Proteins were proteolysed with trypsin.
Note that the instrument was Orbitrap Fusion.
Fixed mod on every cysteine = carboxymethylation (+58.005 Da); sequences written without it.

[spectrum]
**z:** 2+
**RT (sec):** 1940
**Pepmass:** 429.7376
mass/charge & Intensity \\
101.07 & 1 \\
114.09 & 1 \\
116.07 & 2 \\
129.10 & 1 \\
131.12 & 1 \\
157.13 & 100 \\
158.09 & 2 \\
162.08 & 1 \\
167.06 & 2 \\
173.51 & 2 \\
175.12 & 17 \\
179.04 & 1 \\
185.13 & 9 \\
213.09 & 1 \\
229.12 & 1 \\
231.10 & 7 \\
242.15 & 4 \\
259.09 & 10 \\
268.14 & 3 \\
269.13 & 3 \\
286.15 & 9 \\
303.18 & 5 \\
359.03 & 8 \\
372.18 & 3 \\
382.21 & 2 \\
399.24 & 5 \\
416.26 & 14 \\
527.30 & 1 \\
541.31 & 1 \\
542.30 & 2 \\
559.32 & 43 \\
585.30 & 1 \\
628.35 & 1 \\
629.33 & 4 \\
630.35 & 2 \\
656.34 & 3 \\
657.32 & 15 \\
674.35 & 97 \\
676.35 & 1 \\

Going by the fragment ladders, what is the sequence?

The precursor has m/z 429.7376 and charge 2+, which gives a neutral mass of 857.461 Da.

y ladder, starting at 19.018 for water plus a proton, read from the C-terminus:
y1 175.12: +156.10 = R
y2 303.18: +128.06 = Q
y3 416.26: +113.08 = L/I
y4 559.32: +143.06 = E(+14.02)
y5 674.35: +115.03 = D
Remainder from the last y ion to MH+: 184.12 = a gap that fits A + L/I (order open)

Reading, N- to C-terminus: {184.12}DE[Methyl]LQR (unresolved stretches are given as masses). Each L may be isoleucine.

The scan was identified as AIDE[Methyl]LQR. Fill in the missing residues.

- AI: calculated 184.121, observed 184.12
Calculated mass 857.461 Da; observed 857.461 Da.

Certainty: high
Peak labels: 175.12 [y1]; 303.18 [y2]; 416.26 [y3]; 559.32 [y4]; 674.35 [y5]; 185.13 [b2]; 158.09 [y1-NH3]; 286.15 [y2-NH3]; 399.24 [y3-NH3]; 541.31 [y4-H2O]; 542.30 [y4-NH3]; 656.34 [y5-H2O]; 657.32 [y5-NH3]; 157.13 [a2]; 229.12 [int ID]; 231.10 [int DE[Methyl]-CO]; 242.15 [int LQ]; 259.09 [int DE[Methyl]]; 372.18 [int IDE[Methyl]]; 101.07 [imm Q]